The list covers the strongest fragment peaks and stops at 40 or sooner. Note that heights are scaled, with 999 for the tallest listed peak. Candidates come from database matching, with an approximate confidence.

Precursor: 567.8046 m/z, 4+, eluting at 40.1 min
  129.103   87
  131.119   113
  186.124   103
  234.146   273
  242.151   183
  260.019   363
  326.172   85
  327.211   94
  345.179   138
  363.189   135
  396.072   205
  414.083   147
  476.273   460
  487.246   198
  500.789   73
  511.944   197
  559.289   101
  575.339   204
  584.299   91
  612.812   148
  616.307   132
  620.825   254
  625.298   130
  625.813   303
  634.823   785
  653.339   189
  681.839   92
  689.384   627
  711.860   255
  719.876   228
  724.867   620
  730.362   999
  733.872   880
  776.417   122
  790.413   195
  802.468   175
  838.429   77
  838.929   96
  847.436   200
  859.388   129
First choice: GRLPNN(+0.98)SSRPSTPTINVLESK, 0.55 or GRLPN(+0.98)NSSRPSTPTINVLESK, 0.40
These differ only in where the modification sits.
Measured neutral mass: 2267.189 Da
Peaks accounted for (first sequence):
mz,ion
129.103,y1-H2O
234.146,y2
327.211,b3
345.179,y3-H2O
363.189,y3
476.273,y4
500.789,y9(2+)
575.339,y5
584.299,b11(2+)
625.813,b12-H2O(2+)
634.823,b12(2+)
653.339,b6
689.384,y6
724.867,b14-H2O(2+)
733.872,b14(2+)
790.413,b15(2+)
802.468,y7
838.429,b16-H2O(2+)
838.929,b16-NH3(2+)
847.436,b16(2+)

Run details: The sample comes from Homo sapiens. Recorded for this sample: strain: RPMI8226; material: myeloma cell line immunoprecipitate; genotype: transfected with HA-EZH2 plasmid; treatment: anti-HA immunoprecipitation (bait HA-EZH2); extract: anti-HA immunoprecipitate, SDS-PAGE gel band, trypsin digest. Proteins were digested with trypsin. The peptide ions were fragmented by HCD; the mass spectrometer was LTQ Orbitrap.